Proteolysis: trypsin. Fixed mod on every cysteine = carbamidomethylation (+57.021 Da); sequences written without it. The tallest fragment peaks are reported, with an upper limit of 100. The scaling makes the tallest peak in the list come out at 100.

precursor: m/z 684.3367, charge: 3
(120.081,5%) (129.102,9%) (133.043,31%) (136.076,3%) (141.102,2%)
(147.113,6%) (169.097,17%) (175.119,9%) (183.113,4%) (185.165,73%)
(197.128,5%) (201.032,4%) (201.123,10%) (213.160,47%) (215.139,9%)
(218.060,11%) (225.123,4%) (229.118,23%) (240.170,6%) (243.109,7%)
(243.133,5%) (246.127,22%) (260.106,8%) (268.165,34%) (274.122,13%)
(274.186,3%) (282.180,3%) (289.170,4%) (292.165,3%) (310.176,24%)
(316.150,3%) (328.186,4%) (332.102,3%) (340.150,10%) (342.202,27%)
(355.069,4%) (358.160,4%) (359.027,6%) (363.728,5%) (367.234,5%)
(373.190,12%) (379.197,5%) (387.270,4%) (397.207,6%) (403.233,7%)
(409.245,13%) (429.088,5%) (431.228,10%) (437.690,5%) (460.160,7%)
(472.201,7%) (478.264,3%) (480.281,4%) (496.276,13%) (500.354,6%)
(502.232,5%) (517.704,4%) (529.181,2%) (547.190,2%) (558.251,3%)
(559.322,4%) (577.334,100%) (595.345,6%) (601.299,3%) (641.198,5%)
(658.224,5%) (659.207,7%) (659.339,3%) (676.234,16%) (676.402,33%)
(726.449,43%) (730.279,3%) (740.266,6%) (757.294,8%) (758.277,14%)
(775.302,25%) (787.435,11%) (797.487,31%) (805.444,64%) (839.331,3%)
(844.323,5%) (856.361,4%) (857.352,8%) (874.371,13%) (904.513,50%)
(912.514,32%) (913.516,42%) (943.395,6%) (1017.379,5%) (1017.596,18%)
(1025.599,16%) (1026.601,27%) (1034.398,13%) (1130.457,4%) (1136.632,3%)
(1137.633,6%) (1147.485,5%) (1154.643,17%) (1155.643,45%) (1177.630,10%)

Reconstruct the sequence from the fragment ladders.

The precursor m/z of 684.3367 at charge 3+ translates to a neutral mass of 2049.988 Da.

We read the y series from the C-terminus, starting from water plus a proton (19.018):
y1 147.113: +128.095 = K
y2 310.176: +163.063 = Y
y3 409.245: +99.069 = V
y4 480.281: +71.036 = A
y5 577.334: +97.053 = P
y6 676.402: +99.068 = V
y7 805.444: +129.042 = E
y8 904.513: +99.069 = V
y9 1017.596: +113.083 = L/I
y10 1177.630: +160.034 = C(+57.02)
Last y ion to MH+: 873.37 = unidentified residues

The b series goes from the N-terminus, and its starting value is a proton (1.007):
b2 218.060: +217.053 = a gap that may be C(+57.02) + G (this step gives no order)
b3 332.102: +114.042 = N
b4 460.160: +128.058 = Q
b5 547.190: +87.030 = S
b6 676.234: +129.044 = E
b7 775.302: +99.068 = V
b8 874.371: +99.069 = V
b9 1034.398: +160.027 = C(+57.02)
b10 1147.485: +113.087 = L/I

Combined: <gap 217.053>NQSEVVCLVEVPAVYK. These steps give only the mass of each gap. I and L are not distinguished.

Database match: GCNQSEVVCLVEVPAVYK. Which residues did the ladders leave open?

217.053 = GC(cam) (calculated 217.052)
The peptide's calculated mass is 2049.986 Da.

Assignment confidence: 99%
Fragment matches:
y1-H2O 129.102
imm C(cam) 133.043
imm Y 136.076
y1 147.113
b2 218.060
internal VPA 268.165
y5^2 289.170
y2-H2O 292.165
y2 310.176
internal SEV 316.150
internal EVV 328.186
b3 332.102
internal VPAV 367.234
internal VCL 373.190
internal EVPA 397.207
y3 409.245
internal PAVY 431.228
b4 460.160
y4 480.281
internal CLVE 502.232
b5-H2O 529.181
b5 547.190
y5 577.334
b6-H2O 658.224
b6-NH3 659.207
b6 676.234
y6 676.402
b7-H2O 757.294
b7-NH3 758.277
b7 775.302
y7-H2O 787.435
y7 805.444
b8-H2O 856.361
b8-NH3 857.352
b8 874.371
y8 904.513
b9-NH3 1017.379
y9 1017.596
b9 1034.398
b10-NH3 1130.457
b10 1147.485
y10 1177.630
Another precursor seems to contribute: LVELDAPEIIVR (2+), giving y1 175.119, b2 213.160, y2 274.186, b3 342.202, y3 387.270, y4 500.354, y6 726.449, y7 797.487, y8 912.514, y9 1025.599, y10 1154.643